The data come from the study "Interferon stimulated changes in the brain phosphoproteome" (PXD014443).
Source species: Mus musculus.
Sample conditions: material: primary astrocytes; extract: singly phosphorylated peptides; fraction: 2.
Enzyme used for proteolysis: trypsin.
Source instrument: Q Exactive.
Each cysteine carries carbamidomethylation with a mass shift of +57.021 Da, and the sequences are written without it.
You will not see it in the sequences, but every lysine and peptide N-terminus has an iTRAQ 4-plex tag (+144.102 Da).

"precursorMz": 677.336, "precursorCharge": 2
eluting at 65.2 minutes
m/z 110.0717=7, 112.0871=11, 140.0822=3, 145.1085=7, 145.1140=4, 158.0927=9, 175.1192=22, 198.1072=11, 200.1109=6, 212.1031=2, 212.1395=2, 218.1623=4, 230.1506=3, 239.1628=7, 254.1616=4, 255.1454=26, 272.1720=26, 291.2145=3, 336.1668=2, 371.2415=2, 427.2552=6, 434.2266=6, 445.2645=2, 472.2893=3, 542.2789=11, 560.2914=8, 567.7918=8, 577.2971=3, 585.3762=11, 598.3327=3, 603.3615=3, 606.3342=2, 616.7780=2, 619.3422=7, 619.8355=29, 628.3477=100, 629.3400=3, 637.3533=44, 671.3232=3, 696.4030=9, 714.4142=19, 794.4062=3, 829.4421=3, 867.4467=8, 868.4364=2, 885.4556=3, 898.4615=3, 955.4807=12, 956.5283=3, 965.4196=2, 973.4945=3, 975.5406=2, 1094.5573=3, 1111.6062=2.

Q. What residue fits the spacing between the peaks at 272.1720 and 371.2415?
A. The residue mass of valine (V) is 99.0684, which matches the gap of 99.0695.

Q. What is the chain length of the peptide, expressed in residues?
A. 10 residues in total.

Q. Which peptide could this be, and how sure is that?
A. RGS[Phospho]DELTVPR [almost certain, 99%]

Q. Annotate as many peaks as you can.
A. 112.09 -> immonium R-NH3, 145.11 -> whole tag, 158.09 -> y(1)-NH3, 175.12 -> y(1), 254.16 -> y(2)-H2O, 255.15 -> y(2)-NH3, 272.17 -> y(2), 336.17 -> b(5)-H3PO4^2, 371.24 -> y(3), 427.26 -> b(3)-H3PO4, 472.29 -> y(4), 542.28 -> b(4)-H3PO4, 585.38 -> y(5), 628.35 -> prec-H3PO4^2, 671.32 -> b(5)-H3PO4, 696.40 -> y(6)-H2O, 714.41 -> y(6), 829.44 -> y(7), 885.46 -> b(7)-H3PO4, 898.46 -> y(8)-H3PO4, 955.48 -> y(9)-H3PO4, 965.42 -> b(7)-H2O

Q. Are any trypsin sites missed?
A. Total missed: 1 (after R1).

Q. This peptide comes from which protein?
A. SRC kinase signaling inhibitor 1 (Srcin1, Q9QWI6), residues 1052 to 1061.

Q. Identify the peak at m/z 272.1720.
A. The peak at m/z 272.1720 is assigned to y(2), which represents the last 2 residues (PR), charge 1+.

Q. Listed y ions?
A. y1, y2, y3, y4, y5, y6 and y7.